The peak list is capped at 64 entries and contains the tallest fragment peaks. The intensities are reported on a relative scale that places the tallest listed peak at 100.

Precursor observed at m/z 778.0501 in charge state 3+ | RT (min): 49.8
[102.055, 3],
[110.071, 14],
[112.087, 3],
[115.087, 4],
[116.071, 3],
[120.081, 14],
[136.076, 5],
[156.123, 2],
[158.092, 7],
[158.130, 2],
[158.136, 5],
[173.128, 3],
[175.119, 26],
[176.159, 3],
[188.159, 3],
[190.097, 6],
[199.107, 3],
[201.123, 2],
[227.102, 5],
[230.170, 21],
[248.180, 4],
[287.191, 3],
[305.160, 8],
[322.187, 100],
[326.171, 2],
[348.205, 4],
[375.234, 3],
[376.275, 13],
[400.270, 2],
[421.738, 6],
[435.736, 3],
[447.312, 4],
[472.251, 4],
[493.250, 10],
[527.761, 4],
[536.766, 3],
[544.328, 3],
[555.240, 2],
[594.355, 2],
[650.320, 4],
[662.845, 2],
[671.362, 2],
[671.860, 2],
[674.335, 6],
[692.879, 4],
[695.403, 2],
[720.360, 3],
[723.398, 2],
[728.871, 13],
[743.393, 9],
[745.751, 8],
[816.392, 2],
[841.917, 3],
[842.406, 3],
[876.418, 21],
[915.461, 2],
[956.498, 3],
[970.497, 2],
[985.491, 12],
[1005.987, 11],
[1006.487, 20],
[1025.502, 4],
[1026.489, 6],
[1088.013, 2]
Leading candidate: [TMT6plex]-GLH[Carbamidomethyl]EFDSLRDPEVNDFR
Confidence: 0.75
Marked peaks: 175.119 (y1 +R); 322.187 (y2 +F); 650.320 (y5 +VND); 876.418 (y7 +PE); 674.335 (y11++); 287.191 (b1 +[TMT6plex]-G); 594.355 (b3 +LH[Carbamidomethyl]); 723.398 (b4 +E); 435.736 (b5++ +F); 985.491 (b6 +D); 493.250 (b6++); 536.766 (b7++ +S); 671.362 (b9++ +LR); 728.871 (b10++ +D); 841.917 (b12++ +PE); 1005.987 (b15++ +VND); 158.092 (y1-NH3); 305.160 (y2-NH3); 527.761 (b7-H2O++); 662.845 (b9-NH3++); 720.360 (b10-NH3++); 695.403 (a4); 173.128 (int(SL-CO)); 199.107 (int(PE-CO)); 201.123 (int(SL)); 227.102 (int(PE)); 326.171 (int(PEV)); 472.251 (int(DSLR)); 555.240 (int(PEVND)); 102.055 (immonium E); 110.071 (immonium H); 112.087 (immonium R-NH3); 120.081 (immonium F); 230.170 (cleaved tag); 671.860 (b9++ isotope); 1006.487 (b15++ isotope)

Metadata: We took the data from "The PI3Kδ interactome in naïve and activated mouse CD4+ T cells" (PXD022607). The sample was obtained from Mus musculus. Experimental condition: material: CD4+ T cell blasts; extract: streptavidin affinity purification; mixed: p110δ-AviTag vs control pull-down, unstimulated vs TCR-stimulated. The enzyme used for digestion was trypsin. Acquired on Q Exactive Plus with HCD.